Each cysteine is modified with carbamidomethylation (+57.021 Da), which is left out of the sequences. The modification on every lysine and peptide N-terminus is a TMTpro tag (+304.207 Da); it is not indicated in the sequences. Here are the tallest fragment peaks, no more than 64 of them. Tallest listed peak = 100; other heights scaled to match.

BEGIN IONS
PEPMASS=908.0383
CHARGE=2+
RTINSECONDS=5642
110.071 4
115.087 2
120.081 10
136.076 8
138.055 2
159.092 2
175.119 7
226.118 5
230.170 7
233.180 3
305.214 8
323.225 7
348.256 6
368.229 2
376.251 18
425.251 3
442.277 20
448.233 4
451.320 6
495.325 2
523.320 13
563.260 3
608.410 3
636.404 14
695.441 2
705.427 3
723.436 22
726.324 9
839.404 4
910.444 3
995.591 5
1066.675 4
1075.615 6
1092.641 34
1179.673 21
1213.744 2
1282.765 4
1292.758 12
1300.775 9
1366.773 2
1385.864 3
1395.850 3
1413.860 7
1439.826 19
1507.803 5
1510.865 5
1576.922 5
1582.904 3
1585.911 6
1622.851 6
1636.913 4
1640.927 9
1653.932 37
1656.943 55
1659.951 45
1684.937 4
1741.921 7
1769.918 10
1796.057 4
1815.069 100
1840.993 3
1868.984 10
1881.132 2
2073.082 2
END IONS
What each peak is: imm(F) 120.08, y1 175.12, cleaved tag 305.21, a1 348.26, y3-NH3 368.23, b1 376.25, y4-NH3 425.25, y4 442.28, a2 495.33, b2 523.32, a3 608.41, b3 636.40, a4 695.44, b4-H2O 705.43, b4 723.44, y9 995.59, y10-NH3 1075.62, y10 1092.64, y11 1179.67, y12 1292.76, y13 1439.83, precursor 1815.07
Proposed sequence: AFLSPPTLLEGPLR (very strong)
Mods: only the fixed ones
Elemental formula: C79[13C]7H140N18[15N]2O22
Calculated mass: 1814.0627 Da
Bond coverage: 7 of 13
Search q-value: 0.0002
Organism: Rattus norvegicus
Observed mass: 1814.062 Da

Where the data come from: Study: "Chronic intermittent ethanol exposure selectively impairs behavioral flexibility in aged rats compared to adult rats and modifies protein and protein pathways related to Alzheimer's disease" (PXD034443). The sample was sourced from Rattus norvegicus. Sample conditions: material: hippocampus; time: young adult (8 weeks old at start); tmt mix: ethanol gavage and water gavage rats; fraction: 17. The peptides come from proteins digested with trypsin. Run on Q Exactive HF.